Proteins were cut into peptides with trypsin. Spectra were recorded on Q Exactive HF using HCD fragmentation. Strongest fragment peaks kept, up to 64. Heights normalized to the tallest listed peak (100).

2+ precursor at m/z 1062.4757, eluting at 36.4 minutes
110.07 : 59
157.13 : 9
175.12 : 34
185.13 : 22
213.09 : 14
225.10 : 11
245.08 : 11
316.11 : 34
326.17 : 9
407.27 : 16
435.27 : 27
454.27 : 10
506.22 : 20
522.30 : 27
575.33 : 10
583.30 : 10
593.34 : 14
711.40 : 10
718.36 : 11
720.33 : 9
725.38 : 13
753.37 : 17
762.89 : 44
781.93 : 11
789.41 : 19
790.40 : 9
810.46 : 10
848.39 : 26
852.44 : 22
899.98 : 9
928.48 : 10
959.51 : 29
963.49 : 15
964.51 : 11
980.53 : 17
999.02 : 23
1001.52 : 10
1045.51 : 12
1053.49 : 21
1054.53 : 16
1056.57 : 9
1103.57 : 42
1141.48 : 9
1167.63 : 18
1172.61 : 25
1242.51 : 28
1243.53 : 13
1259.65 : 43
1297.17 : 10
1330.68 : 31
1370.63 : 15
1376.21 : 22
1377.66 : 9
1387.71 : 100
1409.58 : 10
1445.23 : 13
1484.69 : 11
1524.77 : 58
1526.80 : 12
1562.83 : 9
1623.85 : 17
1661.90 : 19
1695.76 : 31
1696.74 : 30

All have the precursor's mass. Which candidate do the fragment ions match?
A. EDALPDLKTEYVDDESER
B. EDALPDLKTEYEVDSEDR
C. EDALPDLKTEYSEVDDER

B: EDALPDLKTEYEVDSEDR.

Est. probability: 90%
Marked peaks:
* 316.11 = b3
* 175.12 = y1
* 1695.76 = y14
* 1242.51 = y10
* 848.39 = y14++
* 1053.49 = precursor-H2O++
* 506.22 = y4
* 1370.63 = y11
* 245.08 = b2
* 720.33 = y6
* 1141.48 = y9